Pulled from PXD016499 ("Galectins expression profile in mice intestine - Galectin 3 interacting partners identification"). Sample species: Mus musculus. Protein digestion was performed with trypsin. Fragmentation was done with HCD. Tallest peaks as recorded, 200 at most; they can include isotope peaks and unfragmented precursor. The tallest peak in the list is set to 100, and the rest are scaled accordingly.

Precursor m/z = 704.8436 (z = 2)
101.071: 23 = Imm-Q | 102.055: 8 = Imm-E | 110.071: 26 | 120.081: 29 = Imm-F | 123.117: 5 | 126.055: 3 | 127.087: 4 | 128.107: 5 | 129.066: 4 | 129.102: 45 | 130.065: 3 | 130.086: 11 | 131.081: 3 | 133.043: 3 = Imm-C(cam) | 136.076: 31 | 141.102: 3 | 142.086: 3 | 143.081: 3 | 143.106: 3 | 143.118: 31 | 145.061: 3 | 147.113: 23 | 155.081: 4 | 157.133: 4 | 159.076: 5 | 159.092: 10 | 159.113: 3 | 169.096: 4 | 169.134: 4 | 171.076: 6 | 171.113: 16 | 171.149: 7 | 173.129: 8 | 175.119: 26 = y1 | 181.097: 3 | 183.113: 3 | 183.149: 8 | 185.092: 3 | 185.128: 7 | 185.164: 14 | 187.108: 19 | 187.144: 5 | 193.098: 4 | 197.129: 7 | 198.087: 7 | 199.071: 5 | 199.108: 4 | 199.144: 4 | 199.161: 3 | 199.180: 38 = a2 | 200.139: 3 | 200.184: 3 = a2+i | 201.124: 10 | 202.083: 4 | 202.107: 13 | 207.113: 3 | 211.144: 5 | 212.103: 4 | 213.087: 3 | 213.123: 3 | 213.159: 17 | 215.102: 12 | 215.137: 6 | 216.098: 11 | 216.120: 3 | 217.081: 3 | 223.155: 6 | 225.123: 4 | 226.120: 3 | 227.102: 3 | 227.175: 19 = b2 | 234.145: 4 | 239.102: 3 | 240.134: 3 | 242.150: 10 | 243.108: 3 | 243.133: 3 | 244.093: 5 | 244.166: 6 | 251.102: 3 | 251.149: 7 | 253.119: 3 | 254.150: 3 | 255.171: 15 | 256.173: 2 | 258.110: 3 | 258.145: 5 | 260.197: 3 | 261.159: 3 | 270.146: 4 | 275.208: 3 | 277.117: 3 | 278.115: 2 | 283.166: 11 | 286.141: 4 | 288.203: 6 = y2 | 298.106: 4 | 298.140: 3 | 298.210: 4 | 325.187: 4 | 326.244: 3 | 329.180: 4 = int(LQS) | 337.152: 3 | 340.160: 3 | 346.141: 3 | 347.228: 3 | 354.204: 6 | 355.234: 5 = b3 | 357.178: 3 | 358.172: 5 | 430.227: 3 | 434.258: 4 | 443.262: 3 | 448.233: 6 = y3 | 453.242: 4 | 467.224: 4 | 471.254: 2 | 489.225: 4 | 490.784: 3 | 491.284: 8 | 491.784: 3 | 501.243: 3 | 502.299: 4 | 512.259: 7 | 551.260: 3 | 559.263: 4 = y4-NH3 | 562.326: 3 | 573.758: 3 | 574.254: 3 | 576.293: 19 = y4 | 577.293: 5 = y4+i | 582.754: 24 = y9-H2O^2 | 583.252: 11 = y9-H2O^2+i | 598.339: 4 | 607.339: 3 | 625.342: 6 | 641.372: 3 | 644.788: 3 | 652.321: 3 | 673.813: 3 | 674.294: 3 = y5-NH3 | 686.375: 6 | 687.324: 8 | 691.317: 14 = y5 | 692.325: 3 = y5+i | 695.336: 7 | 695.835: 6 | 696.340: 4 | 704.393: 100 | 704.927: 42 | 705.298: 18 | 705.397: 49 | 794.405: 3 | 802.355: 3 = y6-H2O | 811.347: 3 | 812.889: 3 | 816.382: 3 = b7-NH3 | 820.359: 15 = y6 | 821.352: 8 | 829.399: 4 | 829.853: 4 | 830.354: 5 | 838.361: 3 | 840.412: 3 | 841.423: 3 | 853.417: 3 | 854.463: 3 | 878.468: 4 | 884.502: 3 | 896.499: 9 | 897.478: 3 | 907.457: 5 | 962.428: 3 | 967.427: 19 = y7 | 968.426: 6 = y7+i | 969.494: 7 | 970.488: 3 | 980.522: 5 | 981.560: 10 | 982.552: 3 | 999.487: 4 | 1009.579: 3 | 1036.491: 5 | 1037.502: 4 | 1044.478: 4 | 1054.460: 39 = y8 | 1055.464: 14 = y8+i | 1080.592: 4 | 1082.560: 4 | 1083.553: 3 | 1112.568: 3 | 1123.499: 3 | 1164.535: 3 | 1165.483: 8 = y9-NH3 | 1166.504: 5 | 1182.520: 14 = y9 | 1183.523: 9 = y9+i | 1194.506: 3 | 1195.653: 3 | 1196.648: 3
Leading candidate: LLQSFEDQC(+57.02)LR
ID confidence: strong, 90%
Mods: carbamidomethylation on C9 | Elemental formula: C60H97N17O20S | Cleavages seen: 9 of 10 | From protein: NFX1-type zinc finger-containing protein 1 (Znfx1, Q8R151) | Position in protein: 384-394 | Precursor neutral mass: 1407.673 Da | Order taken from the database: none
Likely also present: IVLLDSSLEYKK/2 at m/z 704.41, with 147.113 -> y1, 213.159 -> b2, 275.208 -> y2, 326.244 -> b3, 854.463 -> y7, 969.494 -> y8, 1195.653 -> y10